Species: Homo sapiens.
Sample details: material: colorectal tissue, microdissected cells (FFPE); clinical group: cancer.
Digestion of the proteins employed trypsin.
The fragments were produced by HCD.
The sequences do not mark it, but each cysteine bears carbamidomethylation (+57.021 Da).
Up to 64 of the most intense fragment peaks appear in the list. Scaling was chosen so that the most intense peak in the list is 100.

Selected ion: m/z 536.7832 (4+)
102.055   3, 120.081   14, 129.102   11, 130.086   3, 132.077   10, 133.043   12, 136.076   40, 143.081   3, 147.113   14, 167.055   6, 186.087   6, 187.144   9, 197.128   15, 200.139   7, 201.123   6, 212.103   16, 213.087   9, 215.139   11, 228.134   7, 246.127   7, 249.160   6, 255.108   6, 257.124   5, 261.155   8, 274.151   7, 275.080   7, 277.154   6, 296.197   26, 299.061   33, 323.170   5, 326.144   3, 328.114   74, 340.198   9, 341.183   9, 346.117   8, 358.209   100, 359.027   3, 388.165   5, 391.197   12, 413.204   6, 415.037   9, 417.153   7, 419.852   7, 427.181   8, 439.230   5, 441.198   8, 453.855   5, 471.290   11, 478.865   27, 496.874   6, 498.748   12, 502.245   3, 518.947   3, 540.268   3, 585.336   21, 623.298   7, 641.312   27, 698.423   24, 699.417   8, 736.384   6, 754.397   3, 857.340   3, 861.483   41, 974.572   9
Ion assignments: {"147.11": "y1 +K", "261.16": "y2 +N", "358.21": "y3 +P", "471.29": "y4 +I", "585.34": "y5 +N", "698.42": "y6 +L", "861.48": "y7 +Y", "974.57": "y8 +I", "215.14": "b2 +LT", "641.31": "b6", "754.40": "b7 +I", "129.10": "y1-H2O", "130.09": "y1-NH3", "340.20": "y3-H2O", "341.18": "y3-NH3", "197.13": "b2-H2O", "296.20": "b3-H2O", "623.30": "b6-H2O", "736.38": "b7-H2O", "187.14": "a2", "143.08": "int. AA", "186.09": "int. AN", "200.14": "int. LN-CO", "201.12": "int. TV", "212.10": "int. PN", "213.09": "int. PD", "228.13": "int. LN", "249.16": "int. IY-CO", "257.12": "int. AAN", "275.08": "int. NC", "277.15": "int. IY", "328.11": "int. PDD", "346.12": "int. ANC", "388.17": "int. NCI", "391.20": "int. YLN", "413.20": "int. TVPD", "417.15": "int. AANC", "427.18": "int. VPDD", "439.23": "int. NIPN", "441.20": "int. PDDI", "133.04": "imm(C(cam))", "136.08": "imm(Y)"}
Top hit: LTVPDDIAANCIYLNIPNK, high
Elemental formula: C95H154N24O30S; Precursor error: +2.5 ppm; Matched intensity: 78%; Bond coverage: 11 of 18; Observed mass: 2143.104 Da